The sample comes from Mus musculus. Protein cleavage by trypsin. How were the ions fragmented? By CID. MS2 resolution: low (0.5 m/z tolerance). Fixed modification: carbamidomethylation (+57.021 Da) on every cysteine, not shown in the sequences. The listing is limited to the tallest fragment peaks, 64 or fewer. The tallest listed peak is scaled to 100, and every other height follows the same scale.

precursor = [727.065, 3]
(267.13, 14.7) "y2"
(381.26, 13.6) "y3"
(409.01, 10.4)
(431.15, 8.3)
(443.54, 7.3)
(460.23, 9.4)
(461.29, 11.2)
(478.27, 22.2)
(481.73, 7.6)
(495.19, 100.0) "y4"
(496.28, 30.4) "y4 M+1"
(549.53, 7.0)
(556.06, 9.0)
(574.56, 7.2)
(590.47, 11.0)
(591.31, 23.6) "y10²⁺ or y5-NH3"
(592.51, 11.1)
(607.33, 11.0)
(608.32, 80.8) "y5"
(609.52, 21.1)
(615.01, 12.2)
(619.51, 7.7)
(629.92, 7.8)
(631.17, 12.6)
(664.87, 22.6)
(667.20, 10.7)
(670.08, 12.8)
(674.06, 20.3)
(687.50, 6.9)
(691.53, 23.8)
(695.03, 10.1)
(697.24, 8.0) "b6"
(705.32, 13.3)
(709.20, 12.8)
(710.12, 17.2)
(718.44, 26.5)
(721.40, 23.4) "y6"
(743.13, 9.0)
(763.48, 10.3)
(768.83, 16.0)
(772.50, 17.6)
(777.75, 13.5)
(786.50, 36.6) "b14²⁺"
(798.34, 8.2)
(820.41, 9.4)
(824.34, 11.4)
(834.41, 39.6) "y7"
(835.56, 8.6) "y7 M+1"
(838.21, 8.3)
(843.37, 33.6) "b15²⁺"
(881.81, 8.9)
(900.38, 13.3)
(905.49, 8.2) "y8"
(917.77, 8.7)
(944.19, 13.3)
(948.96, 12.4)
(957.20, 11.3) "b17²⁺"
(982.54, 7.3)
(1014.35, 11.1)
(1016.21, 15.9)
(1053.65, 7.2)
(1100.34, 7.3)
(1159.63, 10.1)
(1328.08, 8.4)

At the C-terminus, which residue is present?
Lysine, written K.

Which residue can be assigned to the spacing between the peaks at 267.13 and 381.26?
For a gap of 114.13, the match is asparagine (N), with residue mass 114.04.

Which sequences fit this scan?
{"ENDFK[+6.0201]GLTSLYALILNNNK[+6.0201]": "99%"}

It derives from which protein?
Asporin (Aspn, Q99MQ4), residues 112 to 130.

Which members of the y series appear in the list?
y2, y3, y4, y5, y6, y7 and y8.

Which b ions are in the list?
b6, b14, b15 and b17.